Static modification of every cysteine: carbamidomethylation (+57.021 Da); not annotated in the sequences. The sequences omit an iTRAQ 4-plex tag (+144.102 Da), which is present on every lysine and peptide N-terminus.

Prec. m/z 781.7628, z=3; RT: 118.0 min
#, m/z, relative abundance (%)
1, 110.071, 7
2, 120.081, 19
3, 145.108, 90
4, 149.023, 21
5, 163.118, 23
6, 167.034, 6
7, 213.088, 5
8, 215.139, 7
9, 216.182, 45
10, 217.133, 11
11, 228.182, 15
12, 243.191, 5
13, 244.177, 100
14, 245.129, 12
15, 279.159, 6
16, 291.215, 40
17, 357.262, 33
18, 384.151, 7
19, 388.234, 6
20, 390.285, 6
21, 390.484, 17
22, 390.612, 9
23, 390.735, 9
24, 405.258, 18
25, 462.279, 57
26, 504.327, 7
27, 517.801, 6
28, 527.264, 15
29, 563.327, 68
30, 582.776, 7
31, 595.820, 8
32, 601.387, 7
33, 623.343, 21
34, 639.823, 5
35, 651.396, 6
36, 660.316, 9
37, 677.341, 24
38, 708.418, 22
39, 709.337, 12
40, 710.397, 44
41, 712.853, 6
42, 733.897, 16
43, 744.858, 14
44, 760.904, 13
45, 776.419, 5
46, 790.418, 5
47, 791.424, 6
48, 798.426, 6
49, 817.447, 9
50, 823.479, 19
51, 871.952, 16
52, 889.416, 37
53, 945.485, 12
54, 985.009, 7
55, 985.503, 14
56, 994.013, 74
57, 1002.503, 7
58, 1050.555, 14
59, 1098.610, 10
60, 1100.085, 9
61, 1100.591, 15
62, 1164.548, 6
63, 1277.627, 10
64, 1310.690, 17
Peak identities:
291.215,y1
405.258,y2
462.279,y3
563.327,y4
710.397,y5
823.479,y6
1098.610,y8
1310.690,y10
733.897,y11^2
798.426,y12^2
871.952,y13^2
945.485,y14^2
994.013,y15^2
1050.555,y16^2
244.177,b1
357.262,b2
601.387,b4
623.343,b9^2
760.904,b11^2
817.447,b12^2
388.234,y2-NH3
985.009,y15-H2O^2
985.503,y15-NH3^2
216.182,a1
213.088,internal PD
217.133,internal PF-CO
245.129,internal PF
677.341,internal PFFER
120.081,imm F
145.108,tag ion
Likeliest peptide: VLPFFERPDFQLFTGNK
ID confidence: high
Chemical formula: C107[13C]6H167N25[15N]2O27
Precursor mass error: -0.0 ppm
Share of listed intensity explained: 70%
Cleavages seen: 14 of 16
Species: Homo sapiens
Neutral mass: 2342.267 Da
Order taken from the database: P8-D9, F10-Q11

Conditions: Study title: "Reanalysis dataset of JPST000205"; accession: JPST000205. Sample species: Homo sapiens. Experimental condition: strain: HCT116; material: cells; health: colorectal cancer; itraq mix: metastatic clone (116, 117) vs non-metastatic parent clone (114, 115). The protein sample was treated with trypsin for digestion. Measured on LTQ Orbitrap Velos.